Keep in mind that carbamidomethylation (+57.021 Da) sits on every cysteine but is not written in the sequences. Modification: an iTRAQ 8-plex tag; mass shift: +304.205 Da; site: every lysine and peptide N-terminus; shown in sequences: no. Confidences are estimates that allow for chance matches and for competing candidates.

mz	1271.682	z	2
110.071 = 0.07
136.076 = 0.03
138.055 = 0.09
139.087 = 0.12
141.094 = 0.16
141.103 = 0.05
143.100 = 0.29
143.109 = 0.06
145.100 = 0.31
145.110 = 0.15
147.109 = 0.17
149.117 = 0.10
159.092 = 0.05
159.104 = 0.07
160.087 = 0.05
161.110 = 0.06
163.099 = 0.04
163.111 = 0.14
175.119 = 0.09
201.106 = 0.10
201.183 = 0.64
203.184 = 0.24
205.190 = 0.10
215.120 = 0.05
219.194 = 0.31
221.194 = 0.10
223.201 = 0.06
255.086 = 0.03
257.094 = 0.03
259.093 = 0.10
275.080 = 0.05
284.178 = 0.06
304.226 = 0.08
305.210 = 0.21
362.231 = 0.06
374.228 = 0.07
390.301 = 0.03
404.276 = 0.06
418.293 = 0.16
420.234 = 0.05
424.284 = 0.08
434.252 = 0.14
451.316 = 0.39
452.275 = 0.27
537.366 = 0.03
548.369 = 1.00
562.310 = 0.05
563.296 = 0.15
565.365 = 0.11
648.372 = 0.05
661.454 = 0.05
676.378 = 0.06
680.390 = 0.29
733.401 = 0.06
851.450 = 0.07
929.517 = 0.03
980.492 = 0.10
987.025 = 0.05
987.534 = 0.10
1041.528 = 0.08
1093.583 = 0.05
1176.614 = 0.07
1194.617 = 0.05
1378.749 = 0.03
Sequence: FLDGNELTLADCNLLPK as its M+1 isotope - very likely
PTMs: only the fixed ones | Explained intensity: 35% | Bonds covered: 11 of 16 | Neutral mass: 2541.349 Da (M+1 peak) | Order taken from the database: G4-N5, L9-A10, D11-L14
Assigned peaks: 451.316 -> y1, 548.369 -> y2, 661.454 -> y3, 452.275 -> b1, 565.365 -> b2, 680.390 -> b3, 851.450 -> b5, 980.492 -> b6, 1093.583 -> b7, 1194.617 -> b8, 1378.749 -> b10, 1176.614 -> b8-H2O, 424.284 -> a1, 537.366 -> a2, 305.210 -> intact tag

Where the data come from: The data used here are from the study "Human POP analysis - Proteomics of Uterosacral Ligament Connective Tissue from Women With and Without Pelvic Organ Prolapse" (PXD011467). This one is from Homo sapiens. The peptides come from proteins digested with trypsin. Acquisition instrument: Q Exactive.